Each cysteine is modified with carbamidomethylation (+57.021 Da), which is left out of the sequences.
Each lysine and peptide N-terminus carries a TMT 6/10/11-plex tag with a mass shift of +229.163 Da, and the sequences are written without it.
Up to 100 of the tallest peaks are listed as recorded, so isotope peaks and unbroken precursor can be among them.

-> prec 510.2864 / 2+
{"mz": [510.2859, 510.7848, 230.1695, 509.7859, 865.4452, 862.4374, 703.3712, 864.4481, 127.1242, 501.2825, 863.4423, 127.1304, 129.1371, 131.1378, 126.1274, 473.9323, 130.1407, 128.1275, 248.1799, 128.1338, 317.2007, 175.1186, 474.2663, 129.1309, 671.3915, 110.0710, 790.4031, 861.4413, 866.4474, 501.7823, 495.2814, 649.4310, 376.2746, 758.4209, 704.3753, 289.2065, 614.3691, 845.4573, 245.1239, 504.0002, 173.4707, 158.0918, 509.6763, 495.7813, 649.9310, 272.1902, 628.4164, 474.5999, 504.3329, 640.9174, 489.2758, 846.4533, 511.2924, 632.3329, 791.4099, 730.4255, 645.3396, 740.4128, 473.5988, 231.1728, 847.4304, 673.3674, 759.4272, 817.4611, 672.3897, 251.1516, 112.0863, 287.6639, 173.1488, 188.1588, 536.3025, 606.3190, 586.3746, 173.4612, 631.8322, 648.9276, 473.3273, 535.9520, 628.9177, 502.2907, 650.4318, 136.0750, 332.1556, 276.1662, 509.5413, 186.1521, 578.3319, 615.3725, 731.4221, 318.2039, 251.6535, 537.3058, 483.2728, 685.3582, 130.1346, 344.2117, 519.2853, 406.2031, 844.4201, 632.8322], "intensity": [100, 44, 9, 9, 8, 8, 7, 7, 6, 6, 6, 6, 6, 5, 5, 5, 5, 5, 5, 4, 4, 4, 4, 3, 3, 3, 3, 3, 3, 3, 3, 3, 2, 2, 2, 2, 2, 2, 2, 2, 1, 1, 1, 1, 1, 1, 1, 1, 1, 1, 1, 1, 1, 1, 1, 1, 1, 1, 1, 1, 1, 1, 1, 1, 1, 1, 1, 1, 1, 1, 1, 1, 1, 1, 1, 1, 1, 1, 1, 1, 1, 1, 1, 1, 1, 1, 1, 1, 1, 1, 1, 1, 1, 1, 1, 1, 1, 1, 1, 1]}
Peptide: SPSLGSSR [99%]
PTMs: only the fixed ones | Calculated monoisotopic mass: 1018.5610 Da | Error: -2.7 ppm | Bond coverage: 7 of 7 | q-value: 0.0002 | Protein: Putative GTPase-activating protein (CTHT_0070910, G0SFI1) | Protein positions: 420-427
Explained peaks: precursor++ = 510.2859, precursor++ 13C = 510.7848, intact tag = 230.1695, y7+ = 703.3712, reporter = 127.1242, b3+ = 501.2825, reporter = 127.1304, reporter = 129.1371, reporter = 131.1378, reporter = 126.1274, reporter = 130.1407, reporter = 128.1275, reporter = 128.1338, b1+ = 317.2007, y1+ = 175.1186, reporter = 129.1309, b5+ = 671.3915, b6+ = 758.4209, y7+ 13C = 704.3753, a1+ = 289.2065, b4+ = 614.3691, b7+ = 845.4573, y2-NH3+ = 245.1239, y1-NH3+ = 158.0918, b7+ 13C = 846.4533, a6+ = 730.4255, b6-H2O+ = 740.4128, intact tag 13C = 231.1728, b6+ 13C = 759.4272, a7+ = 817.4611, b5+ 13C = 672.3897, immonium R-NH3 = 112.0863, y6+ = 606.3190, a4+ = 586.3746, b3+ 13C = 502.2907, y3-NH3+ = 332.1556, b4+ 13C = 615.3725, a6+ 13C = 731.4221, b1+ 13C = 318.2039, b3-H2O+ = 483.2728, y7-H2O+ = 685.3582, reporter = 130.1346, y5+ = 519.2853, y4+ = 406.2031

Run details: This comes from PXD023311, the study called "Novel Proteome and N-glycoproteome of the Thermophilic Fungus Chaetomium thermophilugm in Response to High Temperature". The sample originates from Thermochaetoides thermophila. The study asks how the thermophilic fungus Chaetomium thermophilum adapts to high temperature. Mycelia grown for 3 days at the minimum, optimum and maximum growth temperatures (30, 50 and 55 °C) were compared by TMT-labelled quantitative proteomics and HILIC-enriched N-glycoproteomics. Experimental condition: strain: CGMCC 3.17990; material: mycelium; medium: CCM medium; time: 3 days growth; temperature: 30, 50 and 55 °C mixed in one TMT set; fraction: 14. The peptides come from proteins digested with trypsin. The measurements used Q Exactive Plus as the mass spectrometer and HCD for fragmentation.